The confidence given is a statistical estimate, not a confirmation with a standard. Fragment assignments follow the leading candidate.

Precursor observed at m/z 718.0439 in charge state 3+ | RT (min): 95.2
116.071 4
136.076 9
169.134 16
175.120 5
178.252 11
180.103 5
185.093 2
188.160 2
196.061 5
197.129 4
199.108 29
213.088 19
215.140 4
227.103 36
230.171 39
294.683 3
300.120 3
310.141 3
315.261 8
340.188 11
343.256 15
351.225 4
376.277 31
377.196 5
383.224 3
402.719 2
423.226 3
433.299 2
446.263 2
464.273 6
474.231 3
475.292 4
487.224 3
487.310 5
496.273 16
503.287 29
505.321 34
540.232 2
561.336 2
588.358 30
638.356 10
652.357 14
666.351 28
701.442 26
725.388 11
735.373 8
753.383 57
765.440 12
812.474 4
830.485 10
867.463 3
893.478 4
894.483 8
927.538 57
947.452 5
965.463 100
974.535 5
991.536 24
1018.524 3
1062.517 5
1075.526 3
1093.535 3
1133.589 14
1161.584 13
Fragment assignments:
376.277,y1
505.321,y2
652.357,y3
765.440,y4
383.224,y4 2+
894.483,y5
991.536,y6
496.273,y6 2+
343.256,b1
503.287,b2
666.351,b3
753.383,b4
965.463,b6
1062.517,b7
1161.584,b8
487.310,y2-H2O
588.358,y3-CH4SO
701.442,y4-CH4SO
351.225,y4-CH4SO 2+
830.485,y5-CH4SO
927.538,y6-CH4SO
464.273,y6-CH4SO 2+
735.373,b4-H2O
947.452,b6-H2O
315.261,a1
475.292,a2
638.356,a3
725.388,a4
1133.589,a8
169.134,internal PV-CO
185.093,internal SP
197.129,internal PV
199.108,internal PE-CO
213.088,internal PD
227.103,internal PE
300.120,internal SPD
310.141,internal PDP
340.188,internal PEL
423.226,internal PVPE
487.224,internal PELM[Oxidation]
136.076,imm(Y)
230.171,cleaved tag
Top candidate: [TMT6plex]-LC[Carbamidomethyl]YSPDPVPELM[Oxidation]EK[TMT6plex] 99%
PTMs: a TMT 6/10/11-plex tag on the N-terminus, carbamidomethylation on C2, oxidation on M12 and a TMT 6/10/11-plex tag on K14 | Monoisotopic mass: 2151.0998 Da | Precursor error: +4.7 ppm | Share of listed intensity explained: 90% | Backbone bonds with an ion: 12 of 13 | From protein: Flavin-dependent thymidylate synthase (thyX, B8G1U4) | Measured neutral mass: 2151.110 Da

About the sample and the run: The biological source of the sample is Desulfitobacterium hafniense DCB-2. Recorded for this sample: strain: DCB-2; material: cells; extract: OFF-Gel peptide fraction; fraction: 01. Protein digestion was performed with trypsin. Instrument: Orbitrap Fusion Lumos; fragmentation: HCD.